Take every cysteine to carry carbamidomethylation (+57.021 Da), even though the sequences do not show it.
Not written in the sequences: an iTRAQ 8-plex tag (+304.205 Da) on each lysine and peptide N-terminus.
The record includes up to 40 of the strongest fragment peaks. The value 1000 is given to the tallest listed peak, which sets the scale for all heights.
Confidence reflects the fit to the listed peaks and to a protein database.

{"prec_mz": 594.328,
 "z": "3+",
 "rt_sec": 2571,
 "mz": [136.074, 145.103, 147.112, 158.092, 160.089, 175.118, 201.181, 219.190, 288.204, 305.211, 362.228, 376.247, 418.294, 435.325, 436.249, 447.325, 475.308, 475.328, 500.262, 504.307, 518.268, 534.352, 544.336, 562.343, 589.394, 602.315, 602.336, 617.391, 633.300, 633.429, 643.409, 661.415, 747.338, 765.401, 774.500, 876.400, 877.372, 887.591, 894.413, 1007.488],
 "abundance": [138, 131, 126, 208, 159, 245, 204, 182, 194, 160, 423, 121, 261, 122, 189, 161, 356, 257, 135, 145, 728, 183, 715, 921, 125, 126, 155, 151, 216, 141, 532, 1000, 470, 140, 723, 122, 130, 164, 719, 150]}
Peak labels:
158.092,y(1)-NH3
175.118,y(1)
305.211,tag ion
362.228,b(1)
447.325,a(2)
500.262,y(5)-H2O
518.268,y(5)
534.352,a(3)
544.336,b(3)-H2O
562.343,b(3)
633.300,y(6)
643.409,b(4)-H2O
661.415,b(4)
747.338,y(7)
774.500,b(5)
876.400,y(8)-H2O
877.372,y(8)-NH3
887.591,b(6)
894.413,y(8)
1007.488,y(9)
Leading candidate: GLSVLLFNDGTQGR (prob. 99%)
Calculated monoisotopic mass: 1779.9786 Da | Explained intensity: 70% | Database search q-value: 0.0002 | Protein: Phosphoacetylglucosamine mutase (Pgm3, Q9CYR6) | Location: 231-244 | Organism: Mus musculus | Neutral mass: 1779.962 Da | Residues the ladder does not order: L2-S3, G10-G13

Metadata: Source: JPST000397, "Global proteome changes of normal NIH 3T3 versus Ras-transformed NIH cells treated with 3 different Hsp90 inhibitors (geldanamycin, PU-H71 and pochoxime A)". Material from Mus musculus was analysed. Sample details: material: cultured fibroblast cells; time: 24 h treatment; medium: DMEM with 10% fetal bovine serum; mixed in run: normal NIH-3T3 and Ras-transformed NIH-3T3 cells treated with vehicle (DMSO), geldanamycin, PU-H71 or pochoxime A. Enzyme used for proteolysis: trypsin. Note that the instrument was TripleTOF 5600.